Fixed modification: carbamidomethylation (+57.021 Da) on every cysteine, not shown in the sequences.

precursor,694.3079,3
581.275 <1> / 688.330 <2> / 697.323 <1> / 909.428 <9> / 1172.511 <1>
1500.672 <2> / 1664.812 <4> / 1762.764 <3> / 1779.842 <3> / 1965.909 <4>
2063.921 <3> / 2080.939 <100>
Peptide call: DADDARHYLDGRDFDGSR
Assignment confidence: probable
Chemical formula: C85H125N29O33 | Monoisotopic mass: 2079.8995 Da | Residues the ladder does not order: A2-D3, A5-D10, G11-D13, F14-D15, G16-R18
Fragment matches:
581.275 <1> y5+ / 688.330 <2> ? / 697.323 <1> ? / 909.428 <9> y8+ / 1172.511 <1> b10+
1500.672 <2> b13+ / 1664.812 <4> y14+ / 1762.764 <3> b15+ / 1779.842 <3> y15+ / 1965.909 <4> y17+
2063.921 <3> ? / 2080.939 <100> p+

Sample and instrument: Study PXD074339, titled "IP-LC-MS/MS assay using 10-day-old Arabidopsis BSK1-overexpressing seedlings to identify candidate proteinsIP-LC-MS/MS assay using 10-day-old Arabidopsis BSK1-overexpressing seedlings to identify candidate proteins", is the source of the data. Sample: Arabidopsis thaliana. Recorded for this sample: material: seedlings; time: 10 days; extract: anti-GFP immunoprecipitation. Protease used: trypsin. The fragmentation method was CID, and the measurements were made on timsTOF Pro.